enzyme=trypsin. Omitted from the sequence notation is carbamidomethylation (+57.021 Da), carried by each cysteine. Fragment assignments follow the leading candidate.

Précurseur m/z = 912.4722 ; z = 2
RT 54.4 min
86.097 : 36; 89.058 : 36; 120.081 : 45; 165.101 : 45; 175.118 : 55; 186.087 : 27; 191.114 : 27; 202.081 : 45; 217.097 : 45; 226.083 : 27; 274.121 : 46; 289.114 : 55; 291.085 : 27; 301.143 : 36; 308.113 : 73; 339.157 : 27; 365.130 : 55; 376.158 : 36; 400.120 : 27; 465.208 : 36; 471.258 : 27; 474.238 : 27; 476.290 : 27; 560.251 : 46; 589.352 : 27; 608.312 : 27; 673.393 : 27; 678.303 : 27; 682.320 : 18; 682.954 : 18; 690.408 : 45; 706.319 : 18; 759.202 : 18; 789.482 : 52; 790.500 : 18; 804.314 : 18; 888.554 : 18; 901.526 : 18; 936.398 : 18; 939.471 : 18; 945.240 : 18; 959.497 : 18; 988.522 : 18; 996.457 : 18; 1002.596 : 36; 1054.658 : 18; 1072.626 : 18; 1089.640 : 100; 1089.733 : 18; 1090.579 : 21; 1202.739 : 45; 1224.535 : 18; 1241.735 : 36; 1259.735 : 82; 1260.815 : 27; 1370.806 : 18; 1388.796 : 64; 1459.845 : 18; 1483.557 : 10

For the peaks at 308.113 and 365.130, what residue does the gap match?
Taking the difference yields 57.017, in agreement with glycine (G), residue mass 57.021.

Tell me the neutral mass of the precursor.
1822.930 Da, the result of (m/z minus 1.00728) times 2.

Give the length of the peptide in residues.
17 residues in total.

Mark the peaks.
y1 +R 175.118
y4 +STL 476.290
y5 +L 589.352
y6 +T 690.408
y7 +V 789.482
y8 +V 888.554
y9 +N 1002.596
y10 +S 1089.640
y11 +L 1202.739
y12 +G 1259.735
y13 +E 1388.796
y14 +A 1459.845
b2 +FC 308.113
b3 +G 365.130
b9 936.398
y6-NH3 673.393
y10-NH3 1072.626
y12-H2O 1241.735
y13-H2O 1370.806
b8-H2O 804.314
internal SN 202.081
imm L/I 86.097
imm F 120.081

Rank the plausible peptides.
FCGAEGLSNVVTLSTLR
Probability correct: 0.99

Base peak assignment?
The ion observed at m/z 1089.640 is y10. It represents the last 10 residues (SNVVTLSTLR), charge 1+.

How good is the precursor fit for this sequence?
From the calculated m/z, 912.4696, an error of +2.8 ppm follows.

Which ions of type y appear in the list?
y1, y4, y5, y6, y7, y8, y9, y10, y11, y12, y13 and y14.

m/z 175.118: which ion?
m/z 175.118, ion y1, the last residue (R), charge 1+.